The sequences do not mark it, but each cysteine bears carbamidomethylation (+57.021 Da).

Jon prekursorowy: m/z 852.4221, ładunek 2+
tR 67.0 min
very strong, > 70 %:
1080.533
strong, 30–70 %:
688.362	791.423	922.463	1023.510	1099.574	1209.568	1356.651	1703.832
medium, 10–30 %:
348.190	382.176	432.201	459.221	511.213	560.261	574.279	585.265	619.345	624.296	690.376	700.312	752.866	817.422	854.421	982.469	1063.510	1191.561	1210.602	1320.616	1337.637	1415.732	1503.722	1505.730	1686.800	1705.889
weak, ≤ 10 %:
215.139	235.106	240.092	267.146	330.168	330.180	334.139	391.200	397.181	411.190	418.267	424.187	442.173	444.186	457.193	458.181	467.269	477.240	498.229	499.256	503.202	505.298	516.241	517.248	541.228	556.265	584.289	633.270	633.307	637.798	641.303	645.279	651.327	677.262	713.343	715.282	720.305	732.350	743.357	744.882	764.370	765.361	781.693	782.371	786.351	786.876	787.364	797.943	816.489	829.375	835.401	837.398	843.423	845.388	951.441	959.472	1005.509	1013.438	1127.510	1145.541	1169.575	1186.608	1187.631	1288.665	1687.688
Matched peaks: 418.267 (y4), 505.298 (y5 +S), 619.345 (y6 +N), 690.376 (y7 +A), 791.423 (y8 +T), 922.463 (y9 +M), 1023.510 (y10 +T), 1080.533 (y11 +G), 1209.568 (y12 +E), 1356.651 (y13 +F), 1503.722 (y14 +F), 348.190 (b3 +ISF), 624.296 (b5 +FE), 782.371 (b7 +GT), 1005.509 (y10-H2O), 1063.510 (y11-NH3), 1191.561 (y12-H2O), 743.357 (y14-H2O++), 786.876 (y15-H2O++), 787.364 (y15-NH3++), 330.180 (b3-H2O), 764.370 (b7-H2O), 843.423 (p-H2O++), 1703.832 (p), 215.139 (int. TI), 235.106 (int. SF), 334.139 (int. FEG), 382.176 (int. SFF), 424.187 (int. FFE)
Proposed peptide: ISFFEGTMTANSGTIK (99%)
Mods: none
Elemental formula: C75H118N18O25S
Matched intensity: 47%
Bond coverage: 11 of 15
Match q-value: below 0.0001

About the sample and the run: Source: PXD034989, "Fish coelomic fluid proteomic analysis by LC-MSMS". The digestion used trypsin. Measured on timsTOF Pro.